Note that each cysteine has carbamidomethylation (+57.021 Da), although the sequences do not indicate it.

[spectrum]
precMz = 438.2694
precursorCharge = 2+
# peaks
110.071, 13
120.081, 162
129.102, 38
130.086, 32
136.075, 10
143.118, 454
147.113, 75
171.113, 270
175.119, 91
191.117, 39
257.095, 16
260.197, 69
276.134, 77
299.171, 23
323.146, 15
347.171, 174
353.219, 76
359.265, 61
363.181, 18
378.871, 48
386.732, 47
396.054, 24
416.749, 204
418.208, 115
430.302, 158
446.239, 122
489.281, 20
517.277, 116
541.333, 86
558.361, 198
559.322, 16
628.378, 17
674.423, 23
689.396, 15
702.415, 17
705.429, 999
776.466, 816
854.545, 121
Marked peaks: 147.113 [y1]; 260.197 [y2]; 359.265 [y3]; 430.302 [y4]; 558.361 [y5]; 705.429 [y6]; 353.219 [y6^2+]; 776.466 [y7]; 171.113 [b2]; 446.239 [b4]; 517.277 [b5]; 129.102 [y1-H2O]; 130.086 [y1-NH3]; 541.333 [y5-NH3]; 143.118 [a2]; 489.281 [a5]; 276.134 [int. FQ]; 299.171 [int. QAV]; 347.171 [int. AFQ]; 418.208 [int. AFQA]; 120.081 [imm. F]
Candidate: VAFQAVIK, probability 99%
Mods: none
Elemental formula: C42H70N10O10
Theoretical neutral mass: 874.5276 Da
Error: -3.9 ppm
Matched intensity: 85%
Bond coverage: 7 of 7
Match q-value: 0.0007
Observed mass: 874.524 Da
Stretches of unproven order: none

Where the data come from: The digestion used trypsin. Acquisition was done on Orbitrap Fusion Lumos. Processing: isotope clusters collapsed and converted to charge 1; other peaks left as measured.